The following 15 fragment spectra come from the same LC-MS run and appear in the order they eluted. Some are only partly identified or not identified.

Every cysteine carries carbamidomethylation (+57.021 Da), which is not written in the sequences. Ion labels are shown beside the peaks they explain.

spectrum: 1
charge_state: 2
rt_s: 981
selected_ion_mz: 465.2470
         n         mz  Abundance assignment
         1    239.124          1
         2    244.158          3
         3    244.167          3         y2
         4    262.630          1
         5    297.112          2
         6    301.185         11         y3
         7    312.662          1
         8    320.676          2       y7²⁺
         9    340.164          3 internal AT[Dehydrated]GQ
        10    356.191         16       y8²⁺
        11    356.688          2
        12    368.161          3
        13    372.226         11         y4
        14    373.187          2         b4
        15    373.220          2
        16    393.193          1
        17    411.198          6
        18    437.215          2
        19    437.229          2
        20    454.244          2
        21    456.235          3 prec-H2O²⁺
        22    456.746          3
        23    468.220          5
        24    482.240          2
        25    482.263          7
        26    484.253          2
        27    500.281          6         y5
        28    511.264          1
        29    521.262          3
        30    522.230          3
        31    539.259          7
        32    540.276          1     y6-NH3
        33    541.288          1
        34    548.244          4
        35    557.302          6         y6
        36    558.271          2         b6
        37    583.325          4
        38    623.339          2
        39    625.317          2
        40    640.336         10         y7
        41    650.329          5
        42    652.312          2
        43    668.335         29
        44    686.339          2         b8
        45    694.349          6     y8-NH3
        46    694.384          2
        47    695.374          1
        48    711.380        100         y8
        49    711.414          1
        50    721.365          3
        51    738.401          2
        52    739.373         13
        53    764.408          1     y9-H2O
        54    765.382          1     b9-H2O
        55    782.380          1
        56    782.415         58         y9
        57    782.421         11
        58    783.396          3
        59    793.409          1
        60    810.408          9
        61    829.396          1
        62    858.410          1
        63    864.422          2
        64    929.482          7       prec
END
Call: FAAT[Dehydrated]GQAGPK
Estimated confidence: good, 90%
Molecular formula: C42H64N12O12
Precursor mass error: +3.0 ppm

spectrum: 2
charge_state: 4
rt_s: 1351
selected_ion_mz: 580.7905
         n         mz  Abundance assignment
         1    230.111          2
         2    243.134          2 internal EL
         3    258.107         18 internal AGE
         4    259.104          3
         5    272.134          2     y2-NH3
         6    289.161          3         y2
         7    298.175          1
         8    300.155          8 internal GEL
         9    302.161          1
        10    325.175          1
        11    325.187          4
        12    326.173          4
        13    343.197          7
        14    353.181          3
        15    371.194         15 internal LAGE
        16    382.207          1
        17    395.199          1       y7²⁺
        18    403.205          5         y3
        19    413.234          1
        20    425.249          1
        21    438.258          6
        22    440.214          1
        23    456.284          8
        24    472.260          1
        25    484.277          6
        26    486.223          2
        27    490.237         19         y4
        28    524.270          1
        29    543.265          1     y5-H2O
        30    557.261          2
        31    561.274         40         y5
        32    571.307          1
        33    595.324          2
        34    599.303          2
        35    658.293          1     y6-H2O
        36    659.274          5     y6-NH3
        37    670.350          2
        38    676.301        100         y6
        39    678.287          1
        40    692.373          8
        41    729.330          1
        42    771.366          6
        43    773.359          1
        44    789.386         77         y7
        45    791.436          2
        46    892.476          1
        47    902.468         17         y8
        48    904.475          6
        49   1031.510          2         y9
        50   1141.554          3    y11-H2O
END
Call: RGENTMTEKLAGELLDASNNR picked at isotope +1
Estimated confidence: good, 90%
Molecular formula: C93H159N31O36S

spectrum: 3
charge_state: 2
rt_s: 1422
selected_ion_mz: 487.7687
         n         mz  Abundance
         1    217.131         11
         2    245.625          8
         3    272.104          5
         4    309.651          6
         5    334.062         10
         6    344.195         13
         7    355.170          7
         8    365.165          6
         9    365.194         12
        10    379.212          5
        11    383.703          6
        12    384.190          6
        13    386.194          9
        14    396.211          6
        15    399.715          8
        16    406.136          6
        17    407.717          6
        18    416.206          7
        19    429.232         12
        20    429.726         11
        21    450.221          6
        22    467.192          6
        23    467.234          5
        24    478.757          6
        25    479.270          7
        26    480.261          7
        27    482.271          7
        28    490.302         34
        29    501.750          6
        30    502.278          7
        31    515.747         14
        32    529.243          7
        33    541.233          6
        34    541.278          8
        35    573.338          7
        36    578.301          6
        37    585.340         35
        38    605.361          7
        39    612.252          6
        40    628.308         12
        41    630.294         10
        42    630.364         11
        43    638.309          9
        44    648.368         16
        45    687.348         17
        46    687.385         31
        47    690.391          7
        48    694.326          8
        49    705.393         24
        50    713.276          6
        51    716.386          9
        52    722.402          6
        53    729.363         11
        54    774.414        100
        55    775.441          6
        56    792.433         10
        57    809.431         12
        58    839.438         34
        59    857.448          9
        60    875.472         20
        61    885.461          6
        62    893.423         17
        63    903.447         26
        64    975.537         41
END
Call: unidentified

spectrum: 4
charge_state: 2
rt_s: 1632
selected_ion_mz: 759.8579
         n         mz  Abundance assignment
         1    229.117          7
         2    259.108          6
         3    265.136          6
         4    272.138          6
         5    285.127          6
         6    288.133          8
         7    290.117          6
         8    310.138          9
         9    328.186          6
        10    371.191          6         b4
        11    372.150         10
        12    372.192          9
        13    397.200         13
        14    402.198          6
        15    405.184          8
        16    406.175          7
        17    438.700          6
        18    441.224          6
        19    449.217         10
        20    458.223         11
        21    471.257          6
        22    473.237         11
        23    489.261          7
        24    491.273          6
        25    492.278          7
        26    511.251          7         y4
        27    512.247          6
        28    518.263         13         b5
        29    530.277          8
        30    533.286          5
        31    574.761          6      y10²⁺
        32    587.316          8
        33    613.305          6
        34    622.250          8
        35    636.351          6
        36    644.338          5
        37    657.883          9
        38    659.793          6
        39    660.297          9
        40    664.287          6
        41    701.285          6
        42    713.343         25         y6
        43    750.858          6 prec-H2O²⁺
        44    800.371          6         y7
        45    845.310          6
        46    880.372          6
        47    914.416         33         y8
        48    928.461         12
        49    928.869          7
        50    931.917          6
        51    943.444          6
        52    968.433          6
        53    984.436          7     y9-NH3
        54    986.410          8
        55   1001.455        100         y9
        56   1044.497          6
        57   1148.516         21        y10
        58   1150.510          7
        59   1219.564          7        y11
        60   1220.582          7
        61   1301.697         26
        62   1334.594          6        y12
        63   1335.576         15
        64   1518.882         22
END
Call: AIN[Deamidated]AFSNSTTNSYK
Estimated confidence: good, 95%
Molecular formula: C65H99N17O25
Precursor mass error: +1.0 ppm

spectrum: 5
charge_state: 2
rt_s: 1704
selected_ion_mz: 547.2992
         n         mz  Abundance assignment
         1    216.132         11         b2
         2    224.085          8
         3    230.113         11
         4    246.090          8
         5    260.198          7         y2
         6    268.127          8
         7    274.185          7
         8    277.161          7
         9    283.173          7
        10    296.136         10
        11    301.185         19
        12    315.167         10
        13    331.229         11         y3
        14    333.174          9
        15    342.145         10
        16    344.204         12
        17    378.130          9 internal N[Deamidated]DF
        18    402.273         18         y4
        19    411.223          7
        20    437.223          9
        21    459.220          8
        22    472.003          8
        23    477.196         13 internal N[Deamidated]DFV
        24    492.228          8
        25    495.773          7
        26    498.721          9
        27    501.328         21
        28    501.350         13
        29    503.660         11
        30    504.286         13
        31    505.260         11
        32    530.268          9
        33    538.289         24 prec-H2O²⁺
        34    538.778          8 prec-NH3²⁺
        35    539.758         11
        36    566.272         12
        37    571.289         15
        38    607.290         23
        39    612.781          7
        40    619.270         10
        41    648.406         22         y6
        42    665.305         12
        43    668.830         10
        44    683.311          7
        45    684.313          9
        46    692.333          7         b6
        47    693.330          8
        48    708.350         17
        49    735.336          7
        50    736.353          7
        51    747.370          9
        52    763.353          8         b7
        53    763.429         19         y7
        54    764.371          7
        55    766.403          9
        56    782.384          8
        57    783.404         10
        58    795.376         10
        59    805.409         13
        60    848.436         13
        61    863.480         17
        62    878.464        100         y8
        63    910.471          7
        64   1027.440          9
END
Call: SKN[Deamidated]DFVAALK
Estimated confidence: firm, 99%
Molecular formula: C49H80N12O16
Precursor mass error: +2.1 ppm

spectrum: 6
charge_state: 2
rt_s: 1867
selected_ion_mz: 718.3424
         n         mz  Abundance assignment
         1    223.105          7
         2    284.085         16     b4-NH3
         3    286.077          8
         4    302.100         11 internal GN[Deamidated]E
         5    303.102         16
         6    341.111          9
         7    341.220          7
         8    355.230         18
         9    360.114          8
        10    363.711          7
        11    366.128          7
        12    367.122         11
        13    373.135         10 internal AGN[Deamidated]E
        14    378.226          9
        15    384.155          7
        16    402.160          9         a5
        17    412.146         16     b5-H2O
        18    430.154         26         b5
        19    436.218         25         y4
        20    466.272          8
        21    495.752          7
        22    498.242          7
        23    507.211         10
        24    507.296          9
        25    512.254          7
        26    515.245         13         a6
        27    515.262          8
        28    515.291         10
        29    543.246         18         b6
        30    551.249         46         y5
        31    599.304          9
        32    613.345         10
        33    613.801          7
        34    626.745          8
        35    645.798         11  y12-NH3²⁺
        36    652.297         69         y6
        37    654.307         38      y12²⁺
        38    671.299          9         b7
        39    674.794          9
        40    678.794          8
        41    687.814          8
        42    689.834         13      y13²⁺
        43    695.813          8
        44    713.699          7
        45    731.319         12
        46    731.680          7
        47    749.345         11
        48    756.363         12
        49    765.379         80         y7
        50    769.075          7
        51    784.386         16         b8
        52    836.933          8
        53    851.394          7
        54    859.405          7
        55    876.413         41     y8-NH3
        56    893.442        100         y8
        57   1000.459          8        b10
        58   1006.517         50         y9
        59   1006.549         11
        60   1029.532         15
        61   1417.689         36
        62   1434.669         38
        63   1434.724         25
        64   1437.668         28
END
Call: GAGN[Deamidated]EIQLTDSMAK
Estimated confidence: good, 95%
Molecular formula: C58H98N16O24S
Precursor mass error: +2.9 ppm

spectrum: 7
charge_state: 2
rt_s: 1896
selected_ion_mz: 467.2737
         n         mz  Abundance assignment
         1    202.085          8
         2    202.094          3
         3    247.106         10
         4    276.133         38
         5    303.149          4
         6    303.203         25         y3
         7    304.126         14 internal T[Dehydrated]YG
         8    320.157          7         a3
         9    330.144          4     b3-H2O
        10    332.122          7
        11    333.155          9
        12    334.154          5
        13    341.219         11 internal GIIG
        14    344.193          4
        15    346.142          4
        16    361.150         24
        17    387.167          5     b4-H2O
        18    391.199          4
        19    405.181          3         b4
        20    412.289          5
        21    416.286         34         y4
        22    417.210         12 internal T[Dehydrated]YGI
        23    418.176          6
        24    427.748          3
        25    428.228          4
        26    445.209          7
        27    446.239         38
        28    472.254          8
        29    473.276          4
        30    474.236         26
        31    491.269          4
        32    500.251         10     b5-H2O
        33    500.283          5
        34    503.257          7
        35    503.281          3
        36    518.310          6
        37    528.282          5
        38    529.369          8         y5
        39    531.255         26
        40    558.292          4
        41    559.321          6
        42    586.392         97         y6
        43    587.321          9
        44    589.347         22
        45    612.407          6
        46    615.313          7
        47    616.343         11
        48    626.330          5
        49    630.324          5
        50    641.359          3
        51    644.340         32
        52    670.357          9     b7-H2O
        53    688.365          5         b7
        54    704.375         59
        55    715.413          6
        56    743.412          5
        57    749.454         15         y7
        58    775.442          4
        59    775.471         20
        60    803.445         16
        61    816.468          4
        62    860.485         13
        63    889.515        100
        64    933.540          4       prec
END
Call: TT[Dehydrated]YGIIGVK
Estimated confidence: tentative, 45%
Other possibilities: T[Dehydrated]TYGIIGVK (tentative, 45%)
Too few site-determining ions to place the modification firmly.

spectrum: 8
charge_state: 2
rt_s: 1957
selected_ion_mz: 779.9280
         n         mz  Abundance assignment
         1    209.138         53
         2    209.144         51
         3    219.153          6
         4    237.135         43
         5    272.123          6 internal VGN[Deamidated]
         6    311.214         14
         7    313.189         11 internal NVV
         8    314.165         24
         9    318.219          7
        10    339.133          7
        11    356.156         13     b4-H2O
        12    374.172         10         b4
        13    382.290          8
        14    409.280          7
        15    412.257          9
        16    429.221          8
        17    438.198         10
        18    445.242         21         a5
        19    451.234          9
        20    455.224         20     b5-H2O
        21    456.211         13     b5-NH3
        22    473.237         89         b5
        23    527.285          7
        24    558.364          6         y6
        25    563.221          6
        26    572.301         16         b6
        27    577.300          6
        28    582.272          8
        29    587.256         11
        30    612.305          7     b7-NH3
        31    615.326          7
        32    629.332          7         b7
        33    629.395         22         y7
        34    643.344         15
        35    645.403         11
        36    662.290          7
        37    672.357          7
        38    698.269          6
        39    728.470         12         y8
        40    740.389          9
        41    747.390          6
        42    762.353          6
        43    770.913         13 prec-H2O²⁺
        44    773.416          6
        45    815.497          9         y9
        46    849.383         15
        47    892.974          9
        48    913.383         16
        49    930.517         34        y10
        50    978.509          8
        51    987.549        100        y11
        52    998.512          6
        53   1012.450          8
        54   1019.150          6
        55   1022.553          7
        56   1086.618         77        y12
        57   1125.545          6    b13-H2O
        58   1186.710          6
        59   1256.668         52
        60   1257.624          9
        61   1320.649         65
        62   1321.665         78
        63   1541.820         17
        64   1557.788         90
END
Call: SATNVVGN[Deamidated]SVAAAVVAK
Estimated confidence: firm, 99%
Molecular formula: C66H115N19O24
Precursor mass error: +3.3 ppm

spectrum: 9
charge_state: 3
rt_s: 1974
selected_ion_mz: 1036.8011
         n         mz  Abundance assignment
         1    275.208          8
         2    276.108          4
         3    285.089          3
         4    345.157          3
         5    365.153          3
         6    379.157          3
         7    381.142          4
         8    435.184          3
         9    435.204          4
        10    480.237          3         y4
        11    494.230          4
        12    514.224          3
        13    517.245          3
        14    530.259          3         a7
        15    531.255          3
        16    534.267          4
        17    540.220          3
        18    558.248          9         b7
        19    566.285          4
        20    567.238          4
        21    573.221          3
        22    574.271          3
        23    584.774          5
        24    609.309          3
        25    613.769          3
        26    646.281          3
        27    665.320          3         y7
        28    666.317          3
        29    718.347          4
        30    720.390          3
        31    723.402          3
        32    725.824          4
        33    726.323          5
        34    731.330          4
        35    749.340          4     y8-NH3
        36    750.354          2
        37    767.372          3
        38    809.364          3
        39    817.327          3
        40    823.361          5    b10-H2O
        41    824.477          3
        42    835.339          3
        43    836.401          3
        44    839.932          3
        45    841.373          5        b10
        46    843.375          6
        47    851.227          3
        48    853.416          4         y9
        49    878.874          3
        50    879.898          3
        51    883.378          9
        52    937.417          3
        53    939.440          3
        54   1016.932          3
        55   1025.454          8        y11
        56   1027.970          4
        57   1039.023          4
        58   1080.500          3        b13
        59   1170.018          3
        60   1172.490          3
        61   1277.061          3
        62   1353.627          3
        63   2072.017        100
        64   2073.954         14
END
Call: GSTGPASPDAPAASANPYAGAAAEGDSTGGAFDAK picked at isotope +1
Estimated confidence: speculative, 35%
Other possibilities: GSTGPASPDAPAASAN[Deamidated]PYAGAAAEGDSTGGAFDAK (speculative, 15%); anything else (tentative, 50%)
The extra dalton could be deamidation or an isotope peak.

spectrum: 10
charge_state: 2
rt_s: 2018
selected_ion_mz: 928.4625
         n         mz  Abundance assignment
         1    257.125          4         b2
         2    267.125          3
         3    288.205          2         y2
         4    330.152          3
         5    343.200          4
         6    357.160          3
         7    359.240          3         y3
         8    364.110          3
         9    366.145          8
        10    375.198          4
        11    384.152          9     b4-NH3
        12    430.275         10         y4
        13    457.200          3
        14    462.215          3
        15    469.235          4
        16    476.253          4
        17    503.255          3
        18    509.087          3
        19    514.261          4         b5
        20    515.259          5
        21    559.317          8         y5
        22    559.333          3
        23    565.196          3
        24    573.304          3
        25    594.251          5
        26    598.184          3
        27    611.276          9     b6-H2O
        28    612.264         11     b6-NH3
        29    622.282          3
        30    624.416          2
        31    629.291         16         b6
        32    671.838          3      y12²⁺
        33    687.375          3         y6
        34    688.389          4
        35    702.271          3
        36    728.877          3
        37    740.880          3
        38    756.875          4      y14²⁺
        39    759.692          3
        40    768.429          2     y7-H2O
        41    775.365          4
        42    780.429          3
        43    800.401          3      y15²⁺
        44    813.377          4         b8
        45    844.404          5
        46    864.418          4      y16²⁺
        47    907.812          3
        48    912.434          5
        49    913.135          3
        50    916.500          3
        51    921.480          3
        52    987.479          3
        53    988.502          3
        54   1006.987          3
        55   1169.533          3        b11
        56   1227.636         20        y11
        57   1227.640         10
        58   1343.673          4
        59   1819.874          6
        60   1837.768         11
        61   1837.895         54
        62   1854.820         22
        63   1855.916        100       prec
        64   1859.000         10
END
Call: QQSGLDPSQQ[Deamidated]VQEAALR
Estimated confidence: tentative, 50%
Other possibilities: QQSGLDPSQ[Deamidated]QVQEAALR (tentative, 45%)
Too few site-determining ions to place the modification firmly.

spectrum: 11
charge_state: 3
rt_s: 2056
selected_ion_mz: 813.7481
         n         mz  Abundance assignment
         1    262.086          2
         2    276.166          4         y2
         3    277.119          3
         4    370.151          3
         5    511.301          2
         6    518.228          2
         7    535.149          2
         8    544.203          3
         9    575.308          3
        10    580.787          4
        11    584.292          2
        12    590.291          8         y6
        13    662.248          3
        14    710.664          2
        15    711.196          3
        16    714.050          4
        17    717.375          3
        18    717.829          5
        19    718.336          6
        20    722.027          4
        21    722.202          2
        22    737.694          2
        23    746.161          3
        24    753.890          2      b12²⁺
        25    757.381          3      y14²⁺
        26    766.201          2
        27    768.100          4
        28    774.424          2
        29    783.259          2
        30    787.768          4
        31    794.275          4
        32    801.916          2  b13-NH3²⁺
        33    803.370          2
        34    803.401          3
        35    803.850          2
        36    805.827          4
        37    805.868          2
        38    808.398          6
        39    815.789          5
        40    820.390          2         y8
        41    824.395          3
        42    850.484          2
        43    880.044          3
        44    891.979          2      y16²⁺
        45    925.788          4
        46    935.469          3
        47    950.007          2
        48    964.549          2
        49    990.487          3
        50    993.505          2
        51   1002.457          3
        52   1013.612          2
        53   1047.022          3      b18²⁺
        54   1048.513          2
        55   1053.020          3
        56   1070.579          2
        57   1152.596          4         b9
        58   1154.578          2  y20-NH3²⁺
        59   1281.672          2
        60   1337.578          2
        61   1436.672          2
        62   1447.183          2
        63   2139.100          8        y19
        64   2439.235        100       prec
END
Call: NWNELIRPEKPQ[Deamidated]IETGADATR
Estimated confidence: fair, 75%
Other possibilities: anything else (speculative, 25%)

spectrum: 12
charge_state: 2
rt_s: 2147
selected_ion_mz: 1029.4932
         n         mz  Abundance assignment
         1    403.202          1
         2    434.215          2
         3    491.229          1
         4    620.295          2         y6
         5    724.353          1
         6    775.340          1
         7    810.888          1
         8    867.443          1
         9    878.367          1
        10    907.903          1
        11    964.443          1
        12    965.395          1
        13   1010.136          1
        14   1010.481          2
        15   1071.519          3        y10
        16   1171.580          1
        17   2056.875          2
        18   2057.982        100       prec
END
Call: YYLN[Deamidated]GLYVHTVNEGGETK
Estimated confidence: tentative, 40%
Other possibilities: YYLNGLYVHTVN[Deamidated]EGGETK (speculative, 5%); anything else (tentative, 55%)
Too few site-determining ions to place the modification firmly.

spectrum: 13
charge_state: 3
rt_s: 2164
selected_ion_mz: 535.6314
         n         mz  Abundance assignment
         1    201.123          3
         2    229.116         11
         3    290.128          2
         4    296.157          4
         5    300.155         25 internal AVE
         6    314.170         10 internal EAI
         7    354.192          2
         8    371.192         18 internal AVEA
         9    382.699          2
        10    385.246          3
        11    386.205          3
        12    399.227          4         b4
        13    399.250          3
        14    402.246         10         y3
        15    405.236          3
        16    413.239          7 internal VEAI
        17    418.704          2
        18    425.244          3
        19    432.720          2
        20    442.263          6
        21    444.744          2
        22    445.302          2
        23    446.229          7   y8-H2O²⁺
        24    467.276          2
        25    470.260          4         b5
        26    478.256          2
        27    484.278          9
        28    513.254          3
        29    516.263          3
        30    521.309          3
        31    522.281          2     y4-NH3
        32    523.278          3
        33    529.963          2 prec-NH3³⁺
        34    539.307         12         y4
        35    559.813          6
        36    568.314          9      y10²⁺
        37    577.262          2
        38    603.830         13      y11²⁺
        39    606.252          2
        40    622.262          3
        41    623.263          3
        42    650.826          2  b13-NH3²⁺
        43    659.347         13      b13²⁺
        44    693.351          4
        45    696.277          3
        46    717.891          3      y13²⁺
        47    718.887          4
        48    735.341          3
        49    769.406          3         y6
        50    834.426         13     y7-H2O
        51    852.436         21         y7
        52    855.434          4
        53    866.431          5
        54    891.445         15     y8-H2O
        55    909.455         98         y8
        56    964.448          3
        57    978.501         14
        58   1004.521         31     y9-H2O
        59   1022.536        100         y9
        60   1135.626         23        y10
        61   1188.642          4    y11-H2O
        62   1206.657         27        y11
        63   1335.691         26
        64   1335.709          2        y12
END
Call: VAVEAILGT[Dehydrated]TEHNIR
Estimated confidence: fair, 75%
Other possibilities: VAVEAILGTT[Dehydrated]EHNIR (speculative, 10%); anything else (speculative, 15%)
Too few site-determining ions to place the modification firmly.

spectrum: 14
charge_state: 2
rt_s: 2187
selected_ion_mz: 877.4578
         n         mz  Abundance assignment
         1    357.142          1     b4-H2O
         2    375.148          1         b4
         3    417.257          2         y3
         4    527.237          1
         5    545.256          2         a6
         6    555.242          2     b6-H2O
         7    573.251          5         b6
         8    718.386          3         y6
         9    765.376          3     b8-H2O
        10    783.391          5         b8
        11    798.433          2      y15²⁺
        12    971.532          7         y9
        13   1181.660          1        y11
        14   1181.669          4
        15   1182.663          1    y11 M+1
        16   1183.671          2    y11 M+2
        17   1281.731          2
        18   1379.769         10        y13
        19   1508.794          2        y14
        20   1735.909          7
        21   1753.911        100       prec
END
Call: TGSEPTPLPGVSVDNKR
Estimated confidence: good, 90%
Molecular formula: C74H124N22O27
Precursor mass error: +0.2 ppm
Peptide ends: one end was not made by the enzyme

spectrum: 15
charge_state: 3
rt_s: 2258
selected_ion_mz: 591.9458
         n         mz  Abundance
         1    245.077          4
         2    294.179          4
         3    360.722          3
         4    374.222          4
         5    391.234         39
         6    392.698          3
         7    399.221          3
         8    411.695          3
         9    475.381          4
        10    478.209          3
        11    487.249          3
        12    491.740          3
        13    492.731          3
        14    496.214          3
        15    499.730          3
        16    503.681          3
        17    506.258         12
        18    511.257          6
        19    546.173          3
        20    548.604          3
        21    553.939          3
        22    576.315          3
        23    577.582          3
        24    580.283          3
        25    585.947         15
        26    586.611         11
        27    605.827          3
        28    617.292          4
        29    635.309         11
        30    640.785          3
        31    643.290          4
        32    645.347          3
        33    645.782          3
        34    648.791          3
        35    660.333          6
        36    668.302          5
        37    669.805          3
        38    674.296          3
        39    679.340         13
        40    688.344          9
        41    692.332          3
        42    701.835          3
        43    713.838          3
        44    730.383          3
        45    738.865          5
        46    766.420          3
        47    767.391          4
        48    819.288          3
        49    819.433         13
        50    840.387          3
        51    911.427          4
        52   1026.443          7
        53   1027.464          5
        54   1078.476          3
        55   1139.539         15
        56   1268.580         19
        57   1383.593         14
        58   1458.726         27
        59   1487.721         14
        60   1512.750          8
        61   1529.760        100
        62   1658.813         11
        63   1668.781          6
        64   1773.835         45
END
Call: no confident match

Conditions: Sample source (organism): Caulobacter vibrioides NA1000. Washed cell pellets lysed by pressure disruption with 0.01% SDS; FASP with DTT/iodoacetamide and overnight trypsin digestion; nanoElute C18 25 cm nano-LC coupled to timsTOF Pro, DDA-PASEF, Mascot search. Conditions of this sample: strain: NA1000; material: whole cells. For digestion, trypsin was used. The spectra were recorded on timsTOF Pro.